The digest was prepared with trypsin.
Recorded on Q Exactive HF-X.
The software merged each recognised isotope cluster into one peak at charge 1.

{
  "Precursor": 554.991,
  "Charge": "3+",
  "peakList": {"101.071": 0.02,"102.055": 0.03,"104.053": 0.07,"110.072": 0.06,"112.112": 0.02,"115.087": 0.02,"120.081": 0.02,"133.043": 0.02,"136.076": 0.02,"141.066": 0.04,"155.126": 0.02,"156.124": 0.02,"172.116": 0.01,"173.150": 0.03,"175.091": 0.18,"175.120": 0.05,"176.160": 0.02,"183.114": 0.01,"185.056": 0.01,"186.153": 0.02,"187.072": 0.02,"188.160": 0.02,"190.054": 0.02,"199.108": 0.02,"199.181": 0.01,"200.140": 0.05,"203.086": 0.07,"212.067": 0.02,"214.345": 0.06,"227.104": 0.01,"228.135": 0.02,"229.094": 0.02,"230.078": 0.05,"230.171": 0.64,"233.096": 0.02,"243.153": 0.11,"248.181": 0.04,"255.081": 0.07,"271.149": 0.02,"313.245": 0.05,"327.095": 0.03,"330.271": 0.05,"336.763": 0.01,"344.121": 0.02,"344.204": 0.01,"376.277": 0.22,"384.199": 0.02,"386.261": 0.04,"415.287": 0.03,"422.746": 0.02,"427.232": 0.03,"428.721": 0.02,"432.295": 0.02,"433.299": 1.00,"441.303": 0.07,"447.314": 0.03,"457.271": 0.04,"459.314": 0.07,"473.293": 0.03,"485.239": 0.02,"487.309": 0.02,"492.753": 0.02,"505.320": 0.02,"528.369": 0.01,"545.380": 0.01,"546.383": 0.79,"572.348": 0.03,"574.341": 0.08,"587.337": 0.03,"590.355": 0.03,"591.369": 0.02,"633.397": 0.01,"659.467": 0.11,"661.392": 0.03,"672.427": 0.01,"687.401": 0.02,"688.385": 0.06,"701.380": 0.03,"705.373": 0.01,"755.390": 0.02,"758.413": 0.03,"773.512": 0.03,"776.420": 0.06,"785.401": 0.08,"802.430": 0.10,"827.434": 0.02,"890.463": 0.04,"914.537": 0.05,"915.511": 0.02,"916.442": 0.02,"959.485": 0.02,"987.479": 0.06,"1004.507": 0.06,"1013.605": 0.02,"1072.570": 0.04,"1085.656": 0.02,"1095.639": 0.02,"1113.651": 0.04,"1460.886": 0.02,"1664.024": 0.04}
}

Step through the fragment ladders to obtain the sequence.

The neutral mass is 1661.951 Da for the 3+ precursor at m/z 554.991.

The y series goes from the C-terminus, and its starting value is water plus a proton (19.018):
y1 376.277: +357.259 = K(+229.16)
y2 433.299: +57.022 = G
y3 546.383: +113.084 = L/I
y4 659.467: +113.084 = L/I
y5 773.512: +114.045 = N
y? 1460.886: +687.374 = residues left unassigned
Gap between the last y ion and the whole peptide (MH+): 202.07 = a gap consistent with A + M, or D + S

From a start of one proton (1.007), the b ions read from the N-terminal end:
b2 203.086: +202.079 = a gap consistent with A + M, or D + S, or T + T
b4 661.392: +458.306 = a gap consistent with K(+229.16) + T
b5 776.420: +115.028 = D
b6 890.463: +114.043 = N
b7 1004.507: +114.044 = N

Combined: <gap 202.079><gap 458.306>DNNLLGK[TMT6plex]. These steps give only the mass of each gap. Any L could be I.

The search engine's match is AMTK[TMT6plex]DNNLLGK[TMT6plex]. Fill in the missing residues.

202.079 Da is AM, whose residues add up to 202.078.
458.306 Da is TK[TMT6plex], whose residues add up to 458.306.
Its calculated mass is 1661.954 Da, and the precursor gives 1661.951.

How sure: very strong, 99%
Peaks accounted for: 104.05 = imm(M); 175.09 = a2; 200.14 = int. NL-CO; 203.09 = b2; 228.14 = int. NL; 229.09 = int. NN; 230.08 = int. DN; 230.17 = intact tag; 233.10 = int. MT; 344.12 = int. DNN; 376.28 = y1; 415.29 = y2-H2O; 433.30 = y2; 441.30 = int. TK[TMT6plex]-H2O; 459.31 = int. TK[TMT6plex]; 473.29 = int. K[TMT6plex]D; 528.37 = y3-H2O; 546.38 = y3; 572.35 = int. MTK[TMT6plex]-H2O; 574.34 = int. TK[TMT6plex]D; 587.34 = int. K[TMT6plex]DN; 590.36 = int. MTK[TMT6plex]; 633.40 = a4; 659.47 = y4; 661.39 = b4; 688.39 = int. TK[TMT6plex]DN; 701.38 = int. K[TMT6plex]DNN; 758.41 = b5-H2O; 773.51 = y5; 776.42 = b5; 890.46 = b6; 987.48 = b7-NH3; 1004.51 = b7; 1460.89 = y9